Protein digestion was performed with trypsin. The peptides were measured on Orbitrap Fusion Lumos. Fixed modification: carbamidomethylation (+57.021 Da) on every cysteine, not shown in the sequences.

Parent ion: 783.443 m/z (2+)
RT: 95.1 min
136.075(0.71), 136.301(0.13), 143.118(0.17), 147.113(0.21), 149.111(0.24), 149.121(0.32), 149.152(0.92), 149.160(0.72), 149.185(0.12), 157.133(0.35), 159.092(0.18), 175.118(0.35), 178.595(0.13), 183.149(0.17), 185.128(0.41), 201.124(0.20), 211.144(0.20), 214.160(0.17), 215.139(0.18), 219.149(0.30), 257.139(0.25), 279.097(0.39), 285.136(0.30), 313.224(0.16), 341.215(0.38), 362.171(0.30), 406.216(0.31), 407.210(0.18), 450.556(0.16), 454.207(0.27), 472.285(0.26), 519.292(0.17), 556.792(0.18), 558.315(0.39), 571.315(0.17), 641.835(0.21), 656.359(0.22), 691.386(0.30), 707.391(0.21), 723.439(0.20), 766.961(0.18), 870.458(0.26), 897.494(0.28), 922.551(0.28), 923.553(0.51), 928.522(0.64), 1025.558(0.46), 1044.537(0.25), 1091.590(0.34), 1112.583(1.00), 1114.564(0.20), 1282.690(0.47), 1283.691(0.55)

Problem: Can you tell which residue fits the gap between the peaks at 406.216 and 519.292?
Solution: A residue mass of 113.084, that of leucine or isoleucine (L/I), matches the observed gap of 113.076.

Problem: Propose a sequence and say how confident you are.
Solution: IAVGISGAIQHLAGMK
Confidence: 99%

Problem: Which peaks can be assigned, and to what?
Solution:
- y1+ +K, 147.113
- y4+ +AGM, 406.216
- y5+ +L, 519.292
- y6+ +H, 656.359
- y8+ +IQ, 897.494
- y10+ +GA, 1025.558
- y11+ +S, 1112.583
- y11++, 556.792
- y13+ +GI, 1282.690
- y14++ +V, 691.386
- b2+ +IA, 185.128
- b4+ +VG, 341.215
- a2+, 157.133
- a4+, 313.224
- y13+ isotope, 1283.691

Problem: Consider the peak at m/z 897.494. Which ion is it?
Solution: m/z 897.494 = y8+; the last 8 residues (IQHLAGMK), charge 1+.